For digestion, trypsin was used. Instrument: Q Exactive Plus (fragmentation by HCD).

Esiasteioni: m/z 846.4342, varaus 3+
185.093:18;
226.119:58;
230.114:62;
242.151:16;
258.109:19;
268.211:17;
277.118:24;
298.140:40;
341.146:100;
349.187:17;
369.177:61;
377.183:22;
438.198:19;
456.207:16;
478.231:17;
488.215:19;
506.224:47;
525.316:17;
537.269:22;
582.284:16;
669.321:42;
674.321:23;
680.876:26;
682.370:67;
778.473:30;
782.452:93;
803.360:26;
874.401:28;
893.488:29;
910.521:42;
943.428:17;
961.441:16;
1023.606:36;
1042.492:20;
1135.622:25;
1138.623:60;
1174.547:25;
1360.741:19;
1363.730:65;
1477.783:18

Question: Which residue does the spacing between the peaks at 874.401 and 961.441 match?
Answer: Gap: 87.040 | Match: serine (S) | Residue mass: 87.032

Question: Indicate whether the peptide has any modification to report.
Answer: Yes. The peptide carries the following: a heavy SILAC label on K24.

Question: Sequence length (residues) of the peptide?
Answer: It contains 24 residues.

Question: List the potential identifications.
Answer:
- TGAFEPAEASVNPQDLQGSLQELK[Label:13C(6)15N(2)], 0.90

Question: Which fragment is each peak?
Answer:
* 268.211 = y2
* 525.316 = y4
* 782.452 = y7
* 910.521 = y8
* 1023.606 = y9
* 1138.623 = y10
* 1363.730 = y12
* 682.370 = y12(2+)
* 1477.783 = y13
* 230.114 = b3
* 377.183 = b4
* 506.224 = b5
* 674.321 = b7
* 803.360 = b8
* 874.401 = b9
* 961.441 = b10
* 1174.547 = b12
* 893.488 = y8-NH3
* 488.215 = b5-H2O
* 943.428 = b10-H2O
* 1042.492 = b11-H2O
* 349.187 = a4
* 478.231 = a5
* 226.119 = int(PQ)
* 242.151 = int(LQ)
* 258.109 = int(QE)
* 277.118 = int(FE)
* 298.140 = int(EPA)
* 341.146 = int(PQD)
* 369.177 = int(PAEA)
* 456.207 = int(PAEAS)

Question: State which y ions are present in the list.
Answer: y2, y4, y7, y8, y9, y10, y12 and y13.